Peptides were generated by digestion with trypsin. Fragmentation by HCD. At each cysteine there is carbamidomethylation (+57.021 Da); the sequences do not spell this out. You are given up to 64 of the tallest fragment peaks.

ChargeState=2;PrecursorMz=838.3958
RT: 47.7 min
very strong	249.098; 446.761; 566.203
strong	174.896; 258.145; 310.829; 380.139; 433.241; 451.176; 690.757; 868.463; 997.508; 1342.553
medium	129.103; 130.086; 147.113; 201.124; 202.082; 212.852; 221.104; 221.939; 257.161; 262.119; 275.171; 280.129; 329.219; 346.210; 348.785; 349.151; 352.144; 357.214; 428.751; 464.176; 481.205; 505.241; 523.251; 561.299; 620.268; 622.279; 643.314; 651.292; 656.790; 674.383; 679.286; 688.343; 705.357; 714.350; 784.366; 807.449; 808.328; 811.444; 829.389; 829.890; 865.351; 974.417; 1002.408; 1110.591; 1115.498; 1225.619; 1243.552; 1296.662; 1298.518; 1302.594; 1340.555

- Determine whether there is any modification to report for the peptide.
  Yes, it is modified: cyclisation to pyroglutamate on the N-terminus.

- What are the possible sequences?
  1) [Gln->pyro-Glu]-QHMADLEGHLQSAQK, probability 0.99

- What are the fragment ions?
  129.103 y1-H2O; 130.086 y1-NH3; 147.113 y1; 221.104 a2; 249.098 b2; 257.161 y2-H2O; 258.145 y2-NH3; 275.171 y2; 346.210 y3; 352.144 a3; 380.139 b3; 433.241 y4; 451.176 b4; 561.299 y5; 566.203 b5; 622.279 b11^2+; 651.292 a6; 656.790 b12-H2O^2+; 674.383 y6; 679.286 b6; 714.350 y13^2+; 808.328 b7; 811.444 y7; 829.389 precursor-H2O^2+; 829.890 precursor-NH3^2+; 865.351 b8; 868.463 y8; 974.417 a9; 997.508 y9; 1002.408 b9; 1110.591 y10; 1115.498 b10; 1225.619 y11; 1243.552 b11; 1296.662 y12